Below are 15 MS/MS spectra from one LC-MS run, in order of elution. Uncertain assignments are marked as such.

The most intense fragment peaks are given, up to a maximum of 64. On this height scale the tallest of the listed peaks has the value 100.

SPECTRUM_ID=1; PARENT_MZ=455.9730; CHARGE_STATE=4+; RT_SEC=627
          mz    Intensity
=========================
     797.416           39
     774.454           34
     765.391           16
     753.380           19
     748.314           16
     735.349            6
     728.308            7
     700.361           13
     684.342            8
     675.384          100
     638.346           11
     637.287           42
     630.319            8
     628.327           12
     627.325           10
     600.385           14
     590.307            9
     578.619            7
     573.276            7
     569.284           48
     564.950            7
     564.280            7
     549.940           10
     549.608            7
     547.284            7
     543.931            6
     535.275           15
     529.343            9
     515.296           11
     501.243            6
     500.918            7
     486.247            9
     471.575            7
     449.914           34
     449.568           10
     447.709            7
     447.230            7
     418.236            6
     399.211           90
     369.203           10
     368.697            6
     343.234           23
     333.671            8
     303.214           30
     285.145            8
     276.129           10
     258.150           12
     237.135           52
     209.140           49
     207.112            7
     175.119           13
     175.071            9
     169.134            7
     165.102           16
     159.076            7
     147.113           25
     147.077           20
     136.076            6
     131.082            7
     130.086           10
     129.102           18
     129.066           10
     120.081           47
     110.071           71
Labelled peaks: y1 175.119 | y2 303.214 | y3 418.236 | y4 547.284 | y5 684.342 | y11³⁺ 471.575 | y13³⁺ 549.608 | y14³⁺ 578.619 | b2 175.071 | y5-H2O²⁺ 333.671 | a2 147.077 | imm(H) 110.071 | imm(F) 120.081 | imm(Y) 136.076 | y13³⁺ 13C 549.940
Proposed sequence: SSFSHYSGLK[Carbamyl]HEDKR (50%); alternatively [Carbamyl]-SSFSHYSGLKHEDKR (10%)
Measured neutral mass: 1819.863 Da

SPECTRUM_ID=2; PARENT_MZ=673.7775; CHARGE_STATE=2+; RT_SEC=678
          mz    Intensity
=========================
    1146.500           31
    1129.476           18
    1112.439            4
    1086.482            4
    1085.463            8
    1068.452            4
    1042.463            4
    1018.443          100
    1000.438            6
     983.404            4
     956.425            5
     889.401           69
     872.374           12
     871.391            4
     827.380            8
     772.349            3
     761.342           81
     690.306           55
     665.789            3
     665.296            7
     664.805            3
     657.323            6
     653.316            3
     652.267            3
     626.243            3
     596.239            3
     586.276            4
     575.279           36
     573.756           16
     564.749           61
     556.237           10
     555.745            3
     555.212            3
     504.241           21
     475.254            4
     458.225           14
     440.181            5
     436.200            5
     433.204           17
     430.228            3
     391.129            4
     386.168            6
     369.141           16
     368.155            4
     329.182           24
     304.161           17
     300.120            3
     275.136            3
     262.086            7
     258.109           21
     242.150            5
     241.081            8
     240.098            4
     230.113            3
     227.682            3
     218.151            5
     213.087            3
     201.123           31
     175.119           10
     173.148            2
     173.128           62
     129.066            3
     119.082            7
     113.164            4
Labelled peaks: y1 175.119 | y4 653.316 | y6 827.380 | y7 956.425 | y8 1085.463 | b2 262.086 | b3 391.129 | y8-NH3 1068.452
Proposed sequence: TC[Carbamidomethyl]EESSFC[Carbamidomethyl]K[Carbamyl]R (40%)
Measured neutral mass: 1345.540 Da

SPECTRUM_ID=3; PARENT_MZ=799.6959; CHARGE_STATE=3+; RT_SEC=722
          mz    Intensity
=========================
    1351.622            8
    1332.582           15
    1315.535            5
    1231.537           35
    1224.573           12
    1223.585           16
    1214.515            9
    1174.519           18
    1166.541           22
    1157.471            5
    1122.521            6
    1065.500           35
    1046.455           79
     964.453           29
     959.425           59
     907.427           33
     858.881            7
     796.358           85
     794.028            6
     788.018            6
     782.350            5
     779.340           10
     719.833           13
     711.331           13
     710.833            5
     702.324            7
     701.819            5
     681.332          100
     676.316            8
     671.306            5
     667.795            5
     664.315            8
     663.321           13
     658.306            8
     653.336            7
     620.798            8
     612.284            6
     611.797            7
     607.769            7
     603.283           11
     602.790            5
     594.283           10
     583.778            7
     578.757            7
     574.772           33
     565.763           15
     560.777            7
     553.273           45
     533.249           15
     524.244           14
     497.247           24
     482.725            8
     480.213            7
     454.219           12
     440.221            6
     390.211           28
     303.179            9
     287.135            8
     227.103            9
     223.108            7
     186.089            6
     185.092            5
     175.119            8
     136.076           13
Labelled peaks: y1 175.119 | y2 303.179 | y3 390.211 | y4 553.273 | y6 796.358 | y7 959.425 | y7²⁺ 480.213 | y8 1046.455 | y9 1174.519 | y10 1231.537 | y11 1332.582 | y15²⁺ 858.881 | b5 497.247 | b7 681.332 | b9 907.427 | b9²⁺ 454.219 | b10 964.453 | b10²⁺ 482.725 | b11 1065.500 | b11²⁺ 533.249 | b12 1166.541 | b12²⁺ 583.778 | b13²⁺ 612.284 | b14 1351.622 | b14²⁺ 676.316 | b15²⁺ 719.833 | y6-NH3 779.340 | y9-H2O²⁺ 578.757 | y10-NH3 1214.515 | b7-H2O 663.321 | b7-NH3 664.315 | b11-H2O²⁺ 524.244 | b12-H2O²⁺ 574.772 | b13-H2O²⁺ 603.283 | b14-NH3²⁺ 667.795 | b15-H2O²⁺ 710.833 | a7 653.336 | prec-NH3³⁺ 794.028 | internal PS 185.092 | internal GQ 186.089 | internal EP 227.103 | internal TGQ 287.135 | imm(Y) 136.076
Proposed sequence: RPGGEPSPEGTTGQSYNQ[Deamidated]YSQR (70%); alternatively RPGGEPSPEGTTGQSYN[Deamidated]QYSQR (25%)
Measured neutral mass: 2396.066 Da

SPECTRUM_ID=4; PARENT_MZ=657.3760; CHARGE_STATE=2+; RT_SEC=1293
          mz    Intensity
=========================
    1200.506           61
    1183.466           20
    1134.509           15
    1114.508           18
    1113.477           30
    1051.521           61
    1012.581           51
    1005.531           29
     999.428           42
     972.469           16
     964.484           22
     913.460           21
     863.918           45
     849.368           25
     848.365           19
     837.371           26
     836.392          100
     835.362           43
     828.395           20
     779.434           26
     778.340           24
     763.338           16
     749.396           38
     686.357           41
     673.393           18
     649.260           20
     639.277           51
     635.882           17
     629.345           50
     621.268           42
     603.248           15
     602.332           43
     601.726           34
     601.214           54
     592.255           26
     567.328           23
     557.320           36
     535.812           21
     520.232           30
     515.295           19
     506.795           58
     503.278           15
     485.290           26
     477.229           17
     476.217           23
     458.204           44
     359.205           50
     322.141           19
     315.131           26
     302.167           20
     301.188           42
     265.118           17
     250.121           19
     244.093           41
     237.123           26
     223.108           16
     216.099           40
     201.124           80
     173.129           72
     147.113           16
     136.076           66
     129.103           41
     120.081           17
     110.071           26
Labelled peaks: y1 147.113 | y3 301.188 | y5 503.278 | y7 673.393 | y10 1012.581 | y10²⁺ 506.795 | y11²⁺ 557.320 | b2 201.124 | b3 302.167 | y1-H2O 129.103 | a2 173.129
Proposed sequence: TVTPAK[Carbamyl]AVTTPGK (90%)
Calculated mass: 1312.7351 Da; Bonds covered: 6 of 12; Measured neutral mass: 1312.737 Da

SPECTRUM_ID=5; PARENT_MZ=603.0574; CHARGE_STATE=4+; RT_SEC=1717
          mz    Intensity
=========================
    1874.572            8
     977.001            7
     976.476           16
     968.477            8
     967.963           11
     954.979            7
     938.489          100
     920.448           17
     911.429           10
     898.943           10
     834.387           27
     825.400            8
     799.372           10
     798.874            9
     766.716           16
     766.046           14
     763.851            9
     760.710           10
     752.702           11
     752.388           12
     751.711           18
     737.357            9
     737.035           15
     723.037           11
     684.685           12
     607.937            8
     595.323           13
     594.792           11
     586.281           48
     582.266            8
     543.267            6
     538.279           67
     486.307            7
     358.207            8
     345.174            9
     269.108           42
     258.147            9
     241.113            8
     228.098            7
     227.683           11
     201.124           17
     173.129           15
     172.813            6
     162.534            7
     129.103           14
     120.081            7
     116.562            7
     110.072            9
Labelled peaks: y3 358.207 | y4 486.307 | y14²⁺ 798.874 | y15²⁺ 834.387 | y17²⁺ 976.476 | y20³⁺ 737.035 | y21³⁺ 766.046 | b2 201.124 | b19³⁺ 684.685 | y1-H2O 129.103 | y10-NH3²⁺ 582.266 | y16-NH3²⁺ 911.429 | y17-NH3²⁺ 967.963 | b15-NH3²⁺ 752.388 | a2 173.129 | internal SAV 258.147 | internal SSAV 345.174 | imm(H) 110.072 | y14²⁺ 13C 799.372
Proposed sequence: ISSAVLK[Carbamyl]AAAHHYGAQC[Carbamidomethyl]DKPNK (40%)
Measured neutral mass: 2408.200 Da

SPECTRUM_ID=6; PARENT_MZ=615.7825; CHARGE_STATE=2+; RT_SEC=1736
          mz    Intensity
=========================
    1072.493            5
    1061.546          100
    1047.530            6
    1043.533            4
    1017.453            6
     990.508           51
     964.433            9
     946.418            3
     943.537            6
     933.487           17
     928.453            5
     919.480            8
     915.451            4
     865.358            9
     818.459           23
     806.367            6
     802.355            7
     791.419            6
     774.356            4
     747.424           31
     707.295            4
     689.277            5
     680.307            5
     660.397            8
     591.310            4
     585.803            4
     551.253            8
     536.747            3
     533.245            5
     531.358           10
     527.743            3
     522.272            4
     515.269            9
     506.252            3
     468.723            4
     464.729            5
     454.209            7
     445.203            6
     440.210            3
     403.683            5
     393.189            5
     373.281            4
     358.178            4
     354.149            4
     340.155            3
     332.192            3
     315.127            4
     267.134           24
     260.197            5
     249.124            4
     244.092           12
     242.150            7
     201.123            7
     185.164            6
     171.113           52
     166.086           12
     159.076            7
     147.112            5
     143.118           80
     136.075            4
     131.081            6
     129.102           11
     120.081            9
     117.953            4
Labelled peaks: y1 166.086 | y2 267.134 | y6 680.307 | y10 1072.493 | y10²⁺ 536.747 | b2 159.076 | b6 551.253 | b9 865.358 | b10 964.433 | b11²⁺ 533.245 | y2-H2O 249.124 | y10-H2O²⁺ 527.743 | b10-H2O 946.418 | a2 131.081 | imm(F) 120.081
Proposed sequence: ASPGHTPGC[Carbamidomethyl]VTF (70%)
Measured neutral mass: 1229.550 Da

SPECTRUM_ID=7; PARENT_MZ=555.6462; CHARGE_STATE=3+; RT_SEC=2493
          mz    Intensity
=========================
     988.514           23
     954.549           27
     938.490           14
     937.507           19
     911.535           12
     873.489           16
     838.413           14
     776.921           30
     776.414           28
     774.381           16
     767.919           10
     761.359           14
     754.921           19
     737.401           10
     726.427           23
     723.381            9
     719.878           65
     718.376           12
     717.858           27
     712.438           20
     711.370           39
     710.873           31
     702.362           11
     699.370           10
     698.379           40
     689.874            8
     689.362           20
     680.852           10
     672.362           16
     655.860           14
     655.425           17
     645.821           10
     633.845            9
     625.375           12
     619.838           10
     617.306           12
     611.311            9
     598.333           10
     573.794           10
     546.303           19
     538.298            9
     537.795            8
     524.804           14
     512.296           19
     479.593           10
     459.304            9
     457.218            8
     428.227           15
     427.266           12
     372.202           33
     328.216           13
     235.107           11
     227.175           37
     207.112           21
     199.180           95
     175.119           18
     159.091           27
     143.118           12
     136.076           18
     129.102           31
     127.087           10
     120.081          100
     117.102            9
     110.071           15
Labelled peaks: y1 175.119 | y3 459.304 | y5 655.425 | y5²⁺ 328.216 | y6 712.438 | y8 954.549 | y9²⁺ 546.303 | y10²⁺ 619.838 | y12²⁺ 719.878 | y13²⁺ 776.414 | b2 227.175 | b6 711.370 | y8-NH3 937.507 | y9-NH3²⁺ 537.795 | y12-H2O²⁺ 710.873 | y13-NH3²⁺ 767.919 | b13-NH3²⁺ 737.401 | a2 199.180 | imm(H) 110.071 | imm(F) 120.081 | y9-NH3²⁺ 13C 538.298 | y13²⁺ 13C 776.921
Proposed sequence: LLEAFHNQGPVIK[Carbamyl]R (85%)
Calculated mass: 1663.9158 Da; Bonds covered: 9 of 13; Measured neutral mass: 1663.917 Da

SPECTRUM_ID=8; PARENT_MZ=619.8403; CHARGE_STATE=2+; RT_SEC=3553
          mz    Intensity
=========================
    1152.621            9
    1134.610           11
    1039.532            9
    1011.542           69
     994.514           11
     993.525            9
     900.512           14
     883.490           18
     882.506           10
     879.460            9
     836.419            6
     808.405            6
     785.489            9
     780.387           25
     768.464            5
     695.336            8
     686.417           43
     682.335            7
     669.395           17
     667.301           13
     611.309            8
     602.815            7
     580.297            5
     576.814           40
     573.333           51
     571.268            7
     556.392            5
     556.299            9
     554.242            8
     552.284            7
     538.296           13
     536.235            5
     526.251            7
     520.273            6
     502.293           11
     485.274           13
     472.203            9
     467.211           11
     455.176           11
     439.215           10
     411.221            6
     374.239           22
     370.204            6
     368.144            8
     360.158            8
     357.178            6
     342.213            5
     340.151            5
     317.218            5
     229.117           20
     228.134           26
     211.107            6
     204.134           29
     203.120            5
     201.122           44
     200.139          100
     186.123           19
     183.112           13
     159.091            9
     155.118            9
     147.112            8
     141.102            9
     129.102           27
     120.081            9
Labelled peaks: y1 147.112 | y2 204.134 | y3 317.218 | y4 374.239 | y5 502.293 | y6 573.333 | y7 686.417 | y8 785.489 | y9 882.506 | y10 1011.542 | b2 228.134 | b3 357.178 | y1-H2O 129.102 | y2-H2O 186.123 | y5-NH3 485.274 | y7-NH3 669.395 | y8-NH3 768.464 | y10-H2O 993.525 | y10-NH3 994.514 | b2-NH3 211.107 | b3-NH3 340.151 | b5-NH3 536.235 | a2 200.139 | internal IED[Dehydrated]V 439.215
Proposed sequence: NIED[Dehydrated]VIAQGIGK (65%); alternatively NIE[Dehydrated]DVIAQGIGK (15%)
Measured neutral mass: 1237.666 Da

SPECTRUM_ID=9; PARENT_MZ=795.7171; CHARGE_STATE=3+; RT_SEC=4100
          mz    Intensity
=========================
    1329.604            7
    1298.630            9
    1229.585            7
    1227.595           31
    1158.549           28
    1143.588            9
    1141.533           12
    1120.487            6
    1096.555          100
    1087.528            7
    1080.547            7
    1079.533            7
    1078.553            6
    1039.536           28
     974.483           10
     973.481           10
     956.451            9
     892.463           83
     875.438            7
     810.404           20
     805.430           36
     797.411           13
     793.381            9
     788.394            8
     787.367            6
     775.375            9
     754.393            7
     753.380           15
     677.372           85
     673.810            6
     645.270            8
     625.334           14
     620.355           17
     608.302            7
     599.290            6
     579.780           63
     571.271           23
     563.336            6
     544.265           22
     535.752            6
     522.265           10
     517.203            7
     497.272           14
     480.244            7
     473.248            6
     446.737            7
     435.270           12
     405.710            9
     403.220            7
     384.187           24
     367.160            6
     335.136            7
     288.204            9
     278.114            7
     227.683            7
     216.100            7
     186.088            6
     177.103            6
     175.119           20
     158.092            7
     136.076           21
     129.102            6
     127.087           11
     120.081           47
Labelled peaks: y1 175.119 | y2 288.204 | y3 435.270 | y4 563.336 | y5 620.355 | y6 677.372 | y7 805.430 | y7²⁺ 403.220 | y8 892.463 | y8²⁺ 446.737 | y9 1039.536 | y10 1096.555 | y11 1227.595 | y12 1298.630 | b3 384.187 | b4 497.272 | b5 625.334 | b6 753.380 | b7 810.404 | b7²⁺ 405.710 | b8 973.481 | b9 1087.528 | b9²⁺ 544.265 | b10 1158.549 | b10²⁺ 579.780 | b12²⁺ 673.810 | y1-NH3 158.092 | y7-NH3 788.394 | y8-NH3 875.438 | y10-H2O 1078.553 | y10-NH3 1079.533 | b3-NH3 367.160 | b4-NH3 480.244 | b5-NH3 608.302 | b7-NH3 793.381 | b8-NH3 956.451 | b9-NH3²⁺ 535.752 | b10-NH3 1141.533 | b10-NH3²⁺ 571.271 | b12-NH3 1329.604 | internal QG 186.088 | internal SQ 216.100 | internal YN 278.114 | internal GYN 335.136 | imm(F) 120.081 | imm(Y) 136.076 | b8 13C 974.483
Proposed sequence: [Carbamyl]-DPKLQQGYNAMGFSQGGQFLR (75%); alternatively DPK[Carbamyl]LQQGYNAMGFSQGGQFLR (10%)
Measured neutral mass: 2384.129 Da

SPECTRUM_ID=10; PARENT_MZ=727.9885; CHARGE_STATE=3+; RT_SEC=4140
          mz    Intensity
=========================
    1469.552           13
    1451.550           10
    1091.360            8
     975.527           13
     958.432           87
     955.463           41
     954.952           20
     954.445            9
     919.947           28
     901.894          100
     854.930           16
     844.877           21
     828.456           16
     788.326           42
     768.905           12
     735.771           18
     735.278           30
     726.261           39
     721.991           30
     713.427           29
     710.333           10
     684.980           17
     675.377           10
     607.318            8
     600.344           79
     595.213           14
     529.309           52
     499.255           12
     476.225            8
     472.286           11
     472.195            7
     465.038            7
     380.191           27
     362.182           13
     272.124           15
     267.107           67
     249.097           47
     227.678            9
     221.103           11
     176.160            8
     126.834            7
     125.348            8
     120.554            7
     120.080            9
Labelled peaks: y4 472.286 | y5 529.309 | y6 600.344 | y7 713.427 | y8 828.456 | y9 975.527 | y14²⁺ 788.326 | y15²⁺ 844.877 | y16²⁺ 901.894 | y17²⁺ 958.432 | y18³⁺ 684.980 | b2 267.107 | b3 380.191 | b5 607.318 | b12 1469.552 | b12²⁺ 735.278 | b2-H2O 249.097 | b3-H2O 362.182 | b4-H2O 476.225 | b8-H2O²⁺ 472.195 | b10-H2O²⁺ 595.213 | b12-H2O 1451.550 | b12-H2O²⁺ 726.261 | prec-H2O³⁺ 721.991 | imm(F) 120.080
Proposed sequence: EHINLGC[Carbamidomethyl]DMDFDIAGPSIR with a sodium ion in place of a proton (+21.982 Da); the site is not settled (90%)
Measured neutral mass: 2180.944 Da

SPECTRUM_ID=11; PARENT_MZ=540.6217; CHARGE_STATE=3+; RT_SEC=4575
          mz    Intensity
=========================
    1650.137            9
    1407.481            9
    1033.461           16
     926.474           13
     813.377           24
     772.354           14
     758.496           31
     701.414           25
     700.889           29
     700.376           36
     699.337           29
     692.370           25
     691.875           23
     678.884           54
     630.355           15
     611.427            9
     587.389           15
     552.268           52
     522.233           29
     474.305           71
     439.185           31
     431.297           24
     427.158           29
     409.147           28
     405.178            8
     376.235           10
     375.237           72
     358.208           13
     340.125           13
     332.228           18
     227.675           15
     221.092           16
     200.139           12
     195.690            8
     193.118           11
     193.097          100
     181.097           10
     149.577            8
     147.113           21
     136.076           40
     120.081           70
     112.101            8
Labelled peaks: y1 147.113 | y3 375.237 | y4 474.305 | y5 587.389 | y12²⁺ 700.376 | b2 221.092 | b7 772.354 | b9 1033.461 | y3-NH3 358.208 | y12-NH3²⁺ 691.875 | a2 193.097 | internal PPED 439.185 | internal PPEDI 552.268 | internal PPEDIF 699.337 | imm(F) 120.081 | imm(Y) 136.076
Proposed sequence: GYPPEDIFNLVGK[Carbamyl]K (35%)
Measured neutral mass: 1618.843 Da

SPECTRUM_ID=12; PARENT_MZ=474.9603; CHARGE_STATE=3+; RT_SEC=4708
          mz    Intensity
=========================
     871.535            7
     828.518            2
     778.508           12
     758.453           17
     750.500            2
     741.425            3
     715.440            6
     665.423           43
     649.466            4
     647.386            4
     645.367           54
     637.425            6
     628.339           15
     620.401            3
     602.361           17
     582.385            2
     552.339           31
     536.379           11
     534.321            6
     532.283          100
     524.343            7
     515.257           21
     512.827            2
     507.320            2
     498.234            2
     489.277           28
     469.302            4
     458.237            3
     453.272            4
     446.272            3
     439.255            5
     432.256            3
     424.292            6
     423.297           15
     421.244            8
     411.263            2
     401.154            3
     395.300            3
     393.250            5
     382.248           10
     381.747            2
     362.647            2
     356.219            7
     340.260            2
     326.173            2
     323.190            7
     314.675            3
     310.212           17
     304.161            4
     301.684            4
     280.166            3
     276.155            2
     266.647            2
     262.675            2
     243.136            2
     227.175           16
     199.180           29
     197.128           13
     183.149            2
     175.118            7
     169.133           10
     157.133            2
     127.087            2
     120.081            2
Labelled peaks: y1 175.118 | y2 304.161 | y4 532.283 | y4²⁺ 266.647 | y5 645.367 | y5²⁺ 323.190 | y6 758.453 | y7 871.535 | b2 227.175 | b3 356.219 | b4 453.272 | b5 552.339 | b6 665.423 | b7 778.508 | y3-NH3 458.237 | y4-NH3 515.257 | y5-NH3 628.339 | y5-NH3²⁺ 314.675 | y6-NH3 741.425 | a2 199.180 | a5 524.343 | a6 637.425 | internal PV-CO 169.133 | internal PV 197.128 | internal LE 243.136 | internal PVL 310.212 | internal EPV 326.173 | internal LLL 340.260 | internal PVLL 423.297 | internal LEPV 439.255 | internal PVLLL 536.379
Proposed sequence: LLEPVLLLGK[Carbamyl]ER (90%)
Calculated mass: 1421.8606 Da; Bonds covered: 9 of 11; Measured neutral mass: 1421.859 Da

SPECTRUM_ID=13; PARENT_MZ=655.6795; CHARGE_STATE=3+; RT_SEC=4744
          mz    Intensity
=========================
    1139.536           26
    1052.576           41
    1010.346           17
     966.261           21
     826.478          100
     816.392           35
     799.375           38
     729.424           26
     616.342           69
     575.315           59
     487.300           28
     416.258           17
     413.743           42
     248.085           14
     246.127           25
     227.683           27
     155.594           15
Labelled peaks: y4 416.258 | y5 487.300 | y6 616.342 | y7 729.424 | y8 826.478 | y8²⁺ 413.743 | y10 1052.576 | y11²⁺ 575.315 | b7 816.392 | b10 1139.536 | b7-NH3 799.375
Proposed sequence: PFLNWTGPPEPIEAAVAR (90%)
Calculated mass: 1964.0156 Da; Bonds covered: 7 of 17; Measured neutral mass: 1964.017 Da

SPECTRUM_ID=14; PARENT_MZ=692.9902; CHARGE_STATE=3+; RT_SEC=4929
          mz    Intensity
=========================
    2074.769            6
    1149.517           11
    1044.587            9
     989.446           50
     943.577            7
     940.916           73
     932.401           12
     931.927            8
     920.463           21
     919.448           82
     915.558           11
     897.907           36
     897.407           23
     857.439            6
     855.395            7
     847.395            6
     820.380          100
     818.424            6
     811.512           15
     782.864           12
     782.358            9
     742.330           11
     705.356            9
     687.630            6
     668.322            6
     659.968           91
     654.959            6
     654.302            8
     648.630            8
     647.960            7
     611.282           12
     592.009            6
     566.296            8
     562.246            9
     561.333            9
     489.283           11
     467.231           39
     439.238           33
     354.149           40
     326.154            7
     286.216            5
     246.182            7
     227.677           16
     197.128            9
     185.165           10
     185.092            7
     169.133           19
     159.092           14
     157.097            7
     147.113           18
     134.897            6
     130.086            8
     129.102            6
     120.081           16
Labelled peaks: y1 147.113 | y5 611.282 | y6 742.330 | y7 855.395 | y14²⁺ 782.358 | y16²⁺ 897.407 | y17²⁺ 940.916 | y18²⁺ 989.446 | y18³⁺ 659.968 | b2 197.128 | y1-H2O 129.102 | y1-NH3 130.086 | y17-H2O²⁺ 931.927 | y17-NH3²⁺ 932.401 | a2 169.133 | imm(F) 120.081 | y14²⁺ 13C 782.864 | y16²⁺ 13C 897.907
Proposed sequence: VPSTETEALASNLMGMFEK plus a sodium ion in place of a proton (+21.982 Da), site not determined (40%)
Measured neutral mass: 2075.949 Da

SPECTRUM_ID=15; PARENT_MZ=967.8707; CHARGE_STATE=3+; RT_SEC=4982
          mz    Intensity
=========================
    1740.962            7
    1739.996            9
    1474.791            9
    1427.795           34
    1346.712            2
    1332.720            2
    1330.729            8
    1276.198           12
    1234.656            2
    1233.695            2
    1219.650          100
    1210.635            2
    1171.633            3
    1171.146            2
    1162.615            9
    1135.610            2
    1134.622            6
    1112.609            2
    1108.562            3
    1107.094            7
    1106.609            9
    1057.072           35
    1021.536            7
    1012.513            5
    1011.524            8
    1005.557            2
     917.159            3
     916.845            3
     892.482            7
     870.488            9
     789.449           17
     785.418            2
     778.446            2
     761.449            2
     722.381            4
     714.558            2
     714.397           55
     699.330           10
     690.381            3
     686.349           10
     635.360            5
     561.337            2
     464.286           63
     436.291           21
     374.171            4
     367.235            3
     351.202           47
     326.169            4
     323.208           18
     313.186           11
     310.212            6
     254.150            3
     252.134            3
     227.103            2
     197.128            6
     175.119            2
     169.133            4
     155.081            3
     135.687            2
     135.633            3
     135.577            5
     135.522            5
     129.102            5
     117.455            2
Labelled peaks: y1 175.119 | y5 635.360 | y6 722.381 | y8 892.482 | y9 1021.536 | y10 1134.622 | y11 1233.695 | y12 1330.729 | y13 1427.795 | y13²⁺ 714.397 | y14²⁺ 778.446 | y16 1739.996 | y16²⁺ 870.488 | y19²⁺ 1057.072 | y20²⁺ 1106.609 | y21²⁺ 1171.146 | y22²⁺ 1219.650 | y23²⁺ 1276.198 | b2 155.081 | b3 252.134 | b4 351.202 | b5 464.286 | b6 561.337 | b7 690.381 | b8 789.449 | b11 1162.615 | b13 1346.712 | b14 1474.791 | b19²⁺ 1005.557 | y22-H2O²⁺ 1210.635 | a4 323.208 | a5 436.291 | internal PV-CO 169.133 | internal PV 197.128 | internal PE 227.103 | internal GPV 254.150 | internal PVI 310.212 | internal PSK 313.186 | internal PEV 326.169 | internal GPVI 367.235 | internal PFE 374.171 | internal PFEPSK 686.349 | internal PEVPFE 699.330
Proposed sequence: PGPVIPEVPFEPSKPPVIEGLSPTVYR (99%)
Calculated mass: 2900.5688 Da; Bonds covered: 18 of 26; Measured neutral mass: 2900.590 Da

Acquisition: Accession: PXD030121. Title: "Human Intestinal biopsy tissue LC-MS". The sample is from Homo sapiens. Sample details: material: colon biopsy tissue; clinical group: severe ulcerative colitis; treatment: none (no infliximab history). Proteins were subjected to digestion with trypsin. Instrument used: Orbitrap Exploris 480. Fragmentation used: HCD.